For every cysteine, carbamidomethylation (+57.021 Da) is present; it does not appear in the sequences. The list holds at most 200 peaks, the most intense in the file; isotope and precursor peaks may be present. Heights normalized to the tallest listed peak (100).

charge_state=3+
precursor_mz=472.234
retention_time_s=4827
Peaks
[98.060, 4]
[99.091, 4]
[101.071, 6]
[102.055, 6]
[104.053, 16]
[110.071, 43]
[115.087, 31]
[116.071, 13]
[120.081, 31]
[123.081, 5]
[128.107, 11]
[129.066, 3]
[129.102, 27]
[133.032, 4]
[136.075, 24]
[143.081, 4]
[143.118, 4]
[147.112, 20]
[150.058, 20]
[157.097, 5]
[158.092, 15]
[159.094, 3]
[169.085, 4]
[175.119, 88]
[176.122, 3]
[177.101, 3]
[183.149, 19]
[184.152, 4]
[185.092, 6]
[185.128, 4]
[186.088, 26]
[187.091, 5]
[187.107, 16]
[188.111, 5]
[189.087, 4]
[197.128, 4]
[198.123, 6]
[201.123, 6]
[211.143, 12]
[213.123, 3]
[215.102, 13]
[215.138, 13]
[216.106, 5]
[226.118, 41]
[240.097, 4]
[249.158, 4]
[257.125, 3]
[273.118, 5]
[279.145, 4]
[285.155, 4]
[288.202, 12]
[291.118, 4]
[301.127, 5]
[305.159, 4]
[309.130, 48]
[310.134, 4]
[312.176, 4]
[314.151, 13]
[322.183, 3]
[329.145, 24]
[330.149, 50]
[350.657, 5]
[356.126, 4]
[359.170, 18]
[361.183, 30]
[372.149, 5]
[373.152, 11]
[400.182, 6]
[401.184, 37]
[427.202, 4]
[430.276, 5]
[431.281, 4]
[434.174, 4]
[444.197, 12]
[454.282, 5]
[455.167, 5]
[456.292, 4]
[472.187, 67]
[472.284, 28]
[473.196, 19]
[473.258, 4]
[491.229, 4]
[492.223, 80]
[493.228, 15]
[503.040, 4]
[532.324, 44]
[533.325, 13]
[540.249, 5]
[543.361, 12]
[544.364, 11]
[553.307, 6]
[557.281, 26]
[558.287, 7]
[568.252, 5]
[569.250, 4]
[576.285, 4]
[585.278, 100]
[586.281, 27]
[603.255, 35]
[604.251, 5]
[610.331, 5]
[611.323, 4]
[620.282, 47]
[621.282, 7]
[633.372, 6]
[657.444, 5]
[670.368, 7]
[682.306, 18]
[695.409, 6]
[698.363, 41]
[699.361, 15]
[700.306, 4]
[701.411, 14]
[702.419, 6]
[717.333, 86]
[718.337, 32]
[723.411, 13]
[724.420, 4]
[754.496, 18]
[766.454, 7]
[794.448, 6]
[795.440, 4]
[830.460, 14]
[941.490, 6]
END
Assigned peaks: 175.119 (y(1) +R), 361.183 (y(3) +AD), 492.223 (y(4) +M), 620.282 (y(5) +Q), 717.333 (y(6) +P), 359.170 (y(6)++), 309.130 (b(3) +NGH), 585.278 (b(5) +YI), 698.363 (b(6) +I), 158.092 (y(1)-NH3), 273.118 (y(2)-NH3), 603.255 (y(5)-NH3), 700.306 (y(6)-NH3), 350.657 (y(6)-NH3++), 291.118 (b(3)-H2O), 455.167 (b(4)-NH3), 568.252 (b(5)-NH3), 557.281 (a(5)), 670.368 (a(6)), 183.149 (internal IP-CO), 198.123 (internal PQ-CO), 211.143 (internal IP), 226.118 (internal PQ), 301.127 (internal HY), 101.071 (imm. Q), 104.053 (imm. M), 110.071 (imm. H), 136.075 (imm. Y), 159.094 (y(1)-NH3 13C), 176.122 (y(1) 13C), 184.152 (internal IP-CO 13C), 310.134 (b(3) 13C), 493.228 (y(4) 13C), 558.287 (a(5) 13C), 586.281 (b(5) 13C), 621.282 (y(5) 13C), 699.361 (b(6) 13C), 718.337 (y(6) 13C)
Likeliest peptide: NGHYIIPQMADR
Assignment confidence: 99%
Modifications: none | Matched intensity: 51% | Bond coverage: 7 of 11 | Protein: ARF GTPase-activating protein GIT1 (Git1, Q68FF6) | Order not shown by the fragments: N1-H3, Y4-I5, A10-D11

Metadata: Species: Mus musculus. Sample conditions: material: whole brain lysate immunoprecipitate; treatment: control IgG IP; extract: gel plug in-gel tryptic digest. Digest: trypsin. The instrument used was Q Exactive Plus.